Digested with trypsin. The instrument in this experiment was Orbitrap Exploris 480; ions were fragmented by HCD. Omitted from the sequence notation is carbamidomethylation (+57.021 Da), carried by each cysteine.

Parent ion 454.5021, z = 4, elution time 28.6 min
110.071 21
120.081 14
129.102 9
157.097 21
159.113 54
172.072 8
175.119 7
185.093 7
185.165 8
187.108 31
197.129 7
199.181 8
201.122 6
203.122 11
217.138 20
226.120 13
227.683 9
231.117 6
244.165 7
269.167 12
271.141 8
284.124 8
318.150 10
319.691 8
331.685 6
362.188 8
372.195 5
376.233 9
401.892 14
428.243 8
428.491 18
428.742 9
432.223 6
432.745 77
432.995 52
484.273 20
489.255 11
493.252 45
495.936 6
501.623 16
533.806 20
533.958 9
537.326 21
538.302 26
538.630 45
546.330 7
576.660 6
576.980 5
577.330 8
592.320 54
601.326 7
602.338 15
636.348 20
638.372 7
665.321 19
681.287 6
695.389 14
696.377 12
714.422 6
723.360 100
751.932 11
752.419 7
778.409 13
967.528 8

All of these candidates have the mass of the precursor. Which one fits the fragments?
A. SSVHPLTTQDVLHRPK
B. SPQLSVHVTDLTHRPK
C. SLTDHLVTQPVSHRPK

B, which is SPQLSVHVTDLTHRPK.

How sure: 99%
Fragment matches:
432.745: y15++++
432.995: y15++++ isotope
537.326: y4
110.071: immonium H
157.097: a2
484.273: y8++
533.806: y9++
501.623: y13+++
602.338: y10++
401.892: y10+++
695.389: y12++
269.167: y4++
751.932: y13++
129.102: y1-H2O
376.233: y6++
319.691: y5++
967.528: y8
185.093: b2
638.372: y5
244.165: y2
576.660: y15+++